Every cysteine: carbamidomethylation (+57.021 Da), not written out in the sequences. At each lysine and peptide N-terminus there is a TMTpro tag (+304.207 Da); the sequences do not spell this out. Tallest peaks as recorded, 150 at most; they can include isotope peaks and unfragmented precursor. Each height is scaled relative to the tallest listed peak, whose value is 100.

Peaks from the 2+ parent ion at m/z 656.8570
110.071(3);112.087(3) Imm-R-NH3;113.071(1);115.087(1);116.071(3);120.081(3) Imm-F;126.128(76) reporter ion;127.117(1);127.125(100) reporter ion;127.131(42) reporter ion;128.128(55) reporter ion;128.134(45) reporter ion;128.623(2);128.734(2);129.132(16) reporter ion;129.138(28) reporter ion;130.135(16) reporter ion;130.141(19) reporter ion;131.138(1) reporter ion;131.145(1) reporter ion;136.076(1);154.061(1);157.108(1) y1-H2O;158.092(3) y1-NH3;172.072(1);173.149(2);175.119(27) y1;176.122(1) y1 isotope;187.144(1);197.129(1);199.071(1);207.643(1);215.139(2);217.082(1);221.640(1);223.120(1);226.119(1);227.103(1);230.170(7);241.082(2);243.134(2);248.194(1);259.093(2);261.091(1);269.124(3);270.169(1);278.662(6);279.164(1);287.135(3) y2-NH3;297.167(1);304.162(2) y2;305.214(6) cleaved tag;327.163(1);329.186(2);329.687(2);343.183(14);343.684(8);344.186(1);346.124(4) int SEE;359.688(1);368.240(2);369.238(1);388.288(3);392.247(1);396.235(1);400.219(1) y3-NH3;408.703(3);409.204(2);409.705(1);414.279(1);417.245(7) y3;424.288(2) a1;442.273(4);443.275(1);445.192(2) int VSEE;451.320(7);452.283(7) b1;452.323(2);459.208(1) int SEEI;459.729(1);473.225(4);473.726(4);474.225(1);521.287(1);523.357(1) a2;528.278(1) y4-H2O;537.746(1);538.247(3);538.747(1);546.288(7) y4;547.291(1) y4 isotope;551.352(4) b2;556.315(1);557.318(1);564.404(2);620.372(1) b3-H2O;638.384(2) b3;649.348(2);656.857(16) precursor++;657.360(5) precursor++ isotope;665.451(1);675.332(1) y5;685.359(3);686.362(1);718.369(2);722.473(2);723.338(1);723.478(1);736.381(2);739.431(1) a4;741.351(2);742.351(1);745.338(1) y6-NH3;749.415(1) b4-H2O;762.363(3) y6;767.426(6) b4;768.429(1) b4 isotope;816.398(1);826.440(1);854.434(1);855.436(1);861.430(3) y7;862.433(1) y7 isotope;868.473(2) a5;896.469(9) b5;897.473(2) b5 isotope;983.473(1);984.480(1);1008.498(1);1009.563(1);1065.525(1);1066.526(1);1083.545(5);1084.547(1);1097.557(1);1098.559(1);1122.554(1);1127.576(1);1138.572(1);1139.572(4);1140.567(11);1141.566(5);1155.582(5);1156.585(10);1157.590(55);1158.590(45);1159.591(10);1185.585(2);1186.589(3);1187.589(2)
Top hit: FVSEEIER (confidence 99%)
Modifications: only the fixed ones; Elemental formula: C52[13C]7H94N12[15N]2O19; Share of listed intensity explained: 63%; Backbone bonds with an ion: 7 of 7; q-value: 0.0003; Neutral mass: 1311.699 Da
Likely interfering peptide: HNEMEEAVGTIK (3+, m/z 656.02): 451.320 y1, 556.315 b2, 564.404 y2, 665.451 y3, 685.359 b3, 722.473 y4, 816.398 b4

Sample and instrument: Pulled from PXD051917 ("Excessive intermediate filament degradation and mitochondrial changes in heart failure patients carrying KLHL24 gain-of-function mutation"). The sample originates from Homo sapiens. Protease used: trypsin. How were the spectra acquired? On Orbitrap Exploris 480, using HCD.